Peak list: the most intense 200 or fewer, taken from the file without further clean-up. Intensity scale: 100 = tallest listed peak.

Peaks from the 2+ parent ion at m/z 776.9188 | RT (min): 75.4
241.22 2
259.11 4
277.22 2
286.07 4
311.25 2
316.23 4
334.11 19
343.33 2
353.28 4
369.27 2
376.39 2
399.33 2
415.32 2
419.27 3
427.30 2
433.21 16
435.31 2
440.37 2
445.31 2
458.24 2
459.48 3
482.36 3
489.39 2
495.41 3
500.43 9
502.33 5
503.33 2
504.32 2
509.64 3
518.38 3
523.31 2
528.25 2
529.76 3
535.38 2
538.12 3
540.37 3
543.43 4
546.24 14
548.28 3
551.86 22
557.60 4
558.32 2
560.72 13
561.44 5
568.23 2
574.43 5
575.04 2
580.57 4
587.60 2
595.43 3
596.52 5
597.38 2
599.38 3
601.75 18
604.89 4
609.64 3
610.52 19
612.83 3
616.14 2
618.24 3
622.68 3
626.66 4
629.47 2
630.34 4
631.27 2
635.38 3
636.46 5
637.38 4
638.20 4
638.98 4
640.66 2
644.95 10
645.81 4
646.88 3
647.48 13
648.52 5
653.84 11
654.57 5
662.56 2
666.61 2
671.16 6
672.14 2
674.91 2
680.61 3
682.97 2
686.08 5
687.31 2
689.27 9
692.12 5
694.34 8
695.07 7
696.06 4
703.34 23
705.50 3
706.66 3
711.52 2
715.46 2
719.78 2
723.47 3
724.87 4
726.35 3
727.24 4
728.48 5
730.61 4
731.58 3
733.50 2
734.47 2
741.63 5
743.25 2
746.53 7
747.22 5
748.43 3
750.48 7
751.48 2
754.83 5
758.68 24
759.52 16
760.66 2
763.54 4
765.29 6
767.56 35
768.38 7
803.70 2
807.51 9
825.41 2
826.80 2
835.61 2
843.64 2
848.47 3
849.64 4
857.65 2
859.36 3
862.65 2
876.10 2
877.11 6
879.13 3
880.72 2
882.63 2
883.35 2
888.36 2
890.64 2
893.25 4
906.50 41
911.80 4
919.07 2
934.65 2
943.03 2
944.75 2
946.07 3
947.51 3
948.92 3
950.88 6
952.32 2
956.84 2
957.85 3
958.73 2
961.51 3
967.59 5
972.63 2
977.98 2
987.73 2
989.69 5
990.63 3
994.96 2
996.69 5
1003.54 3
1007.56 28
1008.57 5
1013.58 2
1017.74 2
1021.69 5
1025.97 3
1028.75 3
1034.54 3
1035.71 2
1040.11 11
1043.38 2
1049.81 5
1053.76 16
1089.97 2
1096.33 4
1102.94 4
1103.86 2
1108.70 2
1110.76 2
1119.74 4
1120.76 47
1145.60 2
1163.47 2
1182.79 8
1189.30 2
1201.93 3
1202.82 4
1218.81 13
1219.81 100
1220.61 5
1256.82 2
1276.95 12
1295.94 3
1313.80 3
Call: VASLEGNK(+8)VTLVGEE - high
PTMs: a heavy SILAC label on K8; Chemical formula: C60[13C]6H113N15[15N]2O25; Theoretical neutral mass: 1551.8236 Da; Matched intensity: 37%; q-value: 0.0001; Species: Staphylococcus aureus; Measured neutral mass: 1551.823 Da; Residues whose order the peaks leave open: V1-E5
Peak assignments:
1219.81: b12+
1120.76: b11+
906.50: b9+
767.56: precursor-H2O++
1007.56: b10+
610.52: b12++
334.11: y3+
1053.76: y10+
433.21: y4+
546.24: y5+
647.48: y6+
1276.95: b13+
500.43: b5+
807.51: b8+
746.53: y7+
1008.57: b10+ isotope
996.69: y9+
1220.61: b12+ isotope
353.28: b4-H2O+
482.36: b5-H2O+
882.63: y8+
343.33: a4+

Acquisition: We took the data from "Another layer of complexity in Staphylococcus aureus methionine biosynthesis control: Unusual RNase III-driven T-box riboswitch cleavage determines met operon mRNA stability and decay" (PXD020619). The sample comes from Staphylococcus aureus subsp. aureus str. Newman. Digestion: trypsin. Ion dissociation was performed by CID. Expect fragment mass errors of up to 0.5 m/z.